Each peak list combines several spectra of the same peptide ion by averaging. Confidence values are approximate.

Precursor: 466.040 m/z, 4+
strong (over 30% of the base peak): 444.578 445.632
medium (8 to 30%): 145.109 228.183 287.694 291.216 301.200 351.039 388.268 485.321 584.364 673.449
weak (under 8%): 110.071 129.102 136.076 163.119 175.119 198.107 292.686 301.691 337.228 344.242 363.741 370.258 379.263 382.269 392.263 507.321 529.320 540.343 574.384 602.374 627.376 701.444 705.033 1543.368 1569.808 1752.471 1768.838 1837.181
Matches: {"[+144.1021]-RLTSVFGGAAK[+144.1021]PPK[+144.1021]": "firm"}
PTMs: an iTRAQ 4-plex tag on the N-terminus, an iTRAQ 4-plex tag on K11 and an iTRAQ 4-plex tag on K14 | Elemental formula: C77[13C]9H145N22[15N]3O20 | Theoretical neutral mass: 1860.1311 Da | Protein match: Phosphoribulokinase, chloroplastic (At1g32060, P25697) | Species: Arabidopsis thaliana | Order not fixed by the main ion series: R1-S4, G7-A10
Peak labels:
whole tag 145.109
y1 291.216
b4-H2O(2+) 292.686
b4(2+) 301.691
y2-H2O 370.258
y4(2+) 379.263
y2 388.268
y3 485.321
y8(2+) 507.321
a4 574.384
b4-H2O 584.364
b4 602.374
a5 673.449
b5 701.444

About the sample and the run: The specimen is from Arabidopsis thaliana. Frag. method: HCD.